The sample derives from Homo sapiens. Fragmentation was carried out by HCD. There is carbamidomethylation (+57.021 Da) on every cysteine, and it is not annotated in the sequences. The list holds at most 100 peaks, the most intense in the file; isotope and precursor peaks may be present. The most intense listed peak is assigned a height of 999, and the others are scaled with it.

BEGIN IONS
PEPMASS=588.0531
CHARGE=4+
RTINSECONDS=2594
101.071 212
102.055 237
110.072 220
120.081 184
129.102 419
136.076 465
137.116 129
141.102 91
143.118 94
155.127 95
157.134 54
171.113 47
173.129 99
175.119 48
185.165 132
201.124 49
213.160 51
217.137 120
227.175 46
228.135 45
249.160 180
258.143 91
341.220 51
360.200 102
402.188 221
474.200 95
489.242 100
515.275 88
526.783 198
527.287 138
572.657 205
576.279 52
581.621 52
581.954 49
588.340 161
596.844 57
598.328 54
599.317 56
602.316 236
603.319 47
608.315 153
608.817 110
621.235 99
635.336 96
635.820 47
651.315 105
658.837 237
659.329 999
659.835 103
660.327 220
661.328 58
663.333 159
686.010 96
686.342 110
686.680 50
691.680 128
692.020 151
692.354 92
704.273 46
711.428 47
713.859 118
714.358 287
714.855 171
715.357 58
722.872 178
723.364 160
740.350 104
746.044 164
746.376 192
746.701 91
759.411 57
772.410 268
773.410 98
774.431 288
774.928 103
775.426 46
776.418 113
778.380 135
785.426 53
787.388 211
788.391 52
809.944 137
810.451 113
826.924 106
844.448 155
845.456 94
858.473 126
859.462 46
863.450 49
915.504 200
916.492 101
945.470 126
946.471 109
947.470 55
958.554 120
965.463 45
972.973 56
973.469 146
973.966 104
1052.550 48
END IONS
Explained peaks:
y8: 915.504
y9^2: 526.783
y10^2: 608.315
y11^2: 658.837
y12^2: 722.872
y13^2: 787.388
y16^2: 972.973
y17^3: 691.680
y18^3: 746.044
b5: 663.333
b6: 776.418
y10-H2O^2: 599.317
y12-H2O^2: 713.859
y12-NH3^2: 714.358
y13-H2O^2: 778.380
a2: 249.160
a5: 635.336
imm. Q: 101.071
imm. E: 102.055
imm. H: 110.072
imm. Y: 136.076
y9^2 13C: 527.287
y10^2 13C: 608.817
y17^3 13C: 692.020
y17^3 13C2: 692.354
y12-NH3^2 13C: 714.855
y12-NH3^2 13C2: 715.357
y18^3 13C: 746.376
Peptide candidates:
- LYKEELEQTYHAKLEN[Deamidated]ARL (prob. 0.90)
Chemical formula: C105H165N27O34 | Mass error: -7.6 ppm | Matched intensity: 36% | Bond coverage: 10 of 18 | From protein: Lamin-B1 (LMNB1, P20700) | Location: 259-277 | Species: Homo sapiens | Neutral mass: 2348.183 Da